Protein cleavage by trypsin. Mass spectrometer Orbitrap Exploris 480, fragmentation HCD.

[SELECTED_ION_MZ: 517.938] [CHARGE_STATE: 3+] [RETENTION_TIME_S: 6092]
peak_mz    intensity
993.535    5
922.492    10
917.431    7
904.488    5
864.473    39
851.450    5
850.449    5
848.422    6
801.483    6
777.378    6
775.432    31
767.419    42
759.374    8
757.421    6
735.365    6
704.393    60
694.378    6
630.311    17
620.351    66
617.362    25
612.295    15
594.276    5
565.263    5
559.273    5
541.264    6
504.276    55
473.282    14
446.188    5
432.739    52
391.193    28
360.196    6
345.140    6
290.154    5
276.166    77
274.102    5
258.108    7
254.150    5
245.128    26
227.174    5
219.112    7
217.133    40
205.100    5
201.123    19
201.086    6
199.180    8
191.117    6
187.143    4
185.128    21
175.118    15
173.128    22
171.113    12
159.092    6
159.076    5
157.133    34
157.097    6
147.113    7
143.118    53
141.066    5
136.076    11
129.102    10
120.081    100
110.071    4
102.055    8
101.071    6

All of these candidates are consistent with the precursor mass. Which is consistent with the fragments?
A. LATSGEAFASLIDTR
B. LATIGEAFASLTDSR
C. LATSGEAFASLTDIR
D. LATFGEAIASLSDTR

Answer: A

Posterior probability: 0.99
Ions assigned: y(1) = 175.118, y(2) = 276.166, y(3) = 391.193, y(4) = 504.276, y(5) = 617.362, y(6) = 704.393, y(7) = 775.432, y(8) = 922.492, y(9) = 993.535, b(2) = 185.128, b(6) = 559.273, b(7) = 630.311, b(8) = 777.378, b(9) = 848.422, y(7)-H2O = 757.421, y(8)-H2O = 904.488, b(6)-H2O = 541.264, b(7)-H2O = 612.295, b(8)-H2O = 759.374, b(10)-H2O = 917.431, a(2) = 157.133, internal-AS-H2O = 141.066, internal-AS = 159.076, internal-SL-CO = 173.128, internal-AF-CO = 191.117, internal-LI-CO = 199.180, internal-EA = 201.086, internal-SL = 201.123, internal-AF = 219.112, internal-LI = 227.174, internal-GEA = 258.108, internal-SGE = 274.102, internal-SGEA = 345.140, immonium E = 102.055, immonium F = 120.081